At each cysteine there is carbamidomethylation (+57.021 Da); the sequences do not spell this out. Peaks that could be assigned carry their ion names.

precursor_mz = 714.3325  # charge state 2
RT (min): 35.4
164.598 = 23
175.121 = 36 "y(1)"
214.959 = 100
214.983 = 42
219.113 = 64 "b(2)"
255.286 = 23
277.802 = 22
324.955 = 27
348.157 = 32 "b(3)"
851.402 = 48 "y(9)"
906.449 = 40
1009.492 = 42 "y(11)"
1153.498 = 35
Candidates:
* FAEASASGSSVMAGR (confidence 0.90)
Explained intensity: 41%
Backbone bonds with an ion: 5 of 14
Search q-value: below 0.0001
Order not shown by the fragments: F1-A2, S5-A6, S7-G14

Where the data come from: The sample is from Mycobacterium tuberculosis. Sample conditions: material: cells; medium: Middlebrook 7H9 with OADC; extract: whole-cell lysate, in-gel trypsin digest. The enzyme used for digestion was trypsin. For these measurements the instrument was Q Exactive.